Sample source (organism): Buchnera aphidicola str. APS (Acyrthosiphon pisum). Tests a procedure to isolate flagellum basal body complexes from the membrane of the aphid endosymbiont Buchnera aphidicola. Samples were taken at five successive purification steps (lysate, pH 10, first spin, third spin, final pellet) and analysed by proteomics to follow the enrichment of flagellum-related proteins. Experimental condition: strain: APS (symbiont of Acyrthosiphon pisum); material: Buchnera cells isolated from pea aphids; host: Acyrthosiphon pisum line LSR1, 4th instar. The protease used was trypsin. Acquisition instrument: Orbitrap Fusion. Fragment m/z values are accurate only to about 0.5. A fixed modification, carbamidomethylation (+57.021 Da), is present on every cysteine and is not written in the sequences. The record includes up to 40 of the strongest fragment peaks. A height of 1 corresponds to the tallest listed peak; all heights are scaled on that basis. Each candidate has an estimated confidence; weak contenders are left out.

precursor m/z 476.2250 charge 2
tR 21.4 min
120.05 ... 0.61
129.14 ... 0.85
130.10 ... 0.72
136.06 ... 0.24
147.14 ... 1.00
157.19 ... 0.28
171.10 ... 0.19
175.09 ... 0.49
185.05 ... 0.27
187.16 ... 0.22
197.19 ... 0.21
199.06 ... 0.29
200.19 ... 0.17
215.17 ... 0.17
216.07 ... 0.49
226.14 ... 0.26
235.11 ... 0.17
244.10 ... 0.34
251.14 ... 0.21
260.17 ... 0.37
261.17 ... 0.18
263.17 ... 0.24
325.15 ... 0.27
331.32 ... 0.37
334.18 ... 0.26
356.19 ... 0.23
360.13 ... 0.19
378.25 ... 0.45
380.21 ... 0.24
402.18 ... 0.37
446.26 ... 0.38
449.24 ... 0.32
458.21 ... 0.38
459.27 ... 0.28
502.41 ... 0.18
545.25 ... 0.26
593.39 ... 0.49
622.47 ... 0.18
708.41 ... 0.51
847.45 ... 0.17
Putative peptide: NEDFDAIK
P(correct): 99%
Also possible: none
Elemental formula: C41H62N10O16
Monoisotopic mass: 950.4345 Da
Intensity explained: 42%
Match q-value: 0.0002
Precursor neutral mass: 950.435 Da
Peak assignments: 120.05 imm. F; 129.14 y1-H2O; 147.14 y1; 216.07 a2; 226.14 b2-H2O; 244.10 b2; 260.17 y2; 331.32 y3; 446.26 y4; 593.39 y5; 708.41 y6